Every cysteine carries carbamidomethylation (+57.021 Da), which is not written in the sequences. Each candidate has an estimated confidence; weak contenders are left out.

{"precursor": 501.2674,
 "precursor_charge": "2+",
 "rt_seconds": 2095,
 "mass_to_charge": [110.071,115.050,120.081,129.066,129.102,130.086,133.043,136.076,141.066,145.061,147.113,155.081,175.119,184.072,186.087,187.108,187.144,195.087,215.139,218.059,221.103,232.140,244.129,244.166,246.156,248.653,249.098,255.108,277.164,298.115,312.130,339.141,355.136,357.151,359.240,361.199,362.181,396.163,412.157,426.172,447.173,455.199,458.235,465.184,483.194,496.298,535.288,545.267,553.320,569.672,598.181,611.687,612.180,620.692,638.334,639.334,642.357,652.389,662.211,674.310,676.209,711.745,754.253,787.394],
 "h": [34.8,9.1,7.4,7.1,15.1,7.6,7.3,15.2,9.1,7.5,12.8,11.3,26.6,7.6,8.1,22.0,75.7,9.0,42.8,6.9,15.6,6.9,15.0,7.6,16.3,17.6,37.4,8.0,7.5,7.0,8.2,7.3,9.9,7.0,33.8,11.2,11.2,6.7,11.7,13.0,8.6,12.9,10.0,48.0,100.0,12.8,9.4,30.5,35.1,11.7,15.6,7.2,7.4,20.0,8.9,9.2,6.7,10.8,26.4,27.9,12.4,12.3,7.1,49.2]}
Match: TLLESPEGR
Assignment confidence: 0.99
Chemical formula: C42H72N12O16 | Theoretical neutral mass: 1000.5189 Da | Mass error: +1.3 ppm | Bond coverage: 6 of 8 | Protein match: Predicted DEAD-box-containing helicase (A0A0F7SW57) | Organism: Phaffia rhodozyma | Observed mass: 1000.520 Da | Order not fixed by the main ion series: T1-L2, P6-E7
Explained peaks: 175.119 [y1], 232.140 [y2], 458.235 [y4], 545.267 [y5], 674.310 [y6], 787.394 [y7], 215.139 [b2], 187.144 [a2]

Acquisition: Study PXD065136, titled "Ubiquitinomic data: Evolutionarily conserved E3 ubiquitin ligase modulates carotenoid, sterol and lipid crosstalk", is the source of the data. Sample source (organism): Phaffia rhodozyma. Digestion was done with trypsin. Recorded with HCD fragmentation (instrument: Q Exactive HF-X).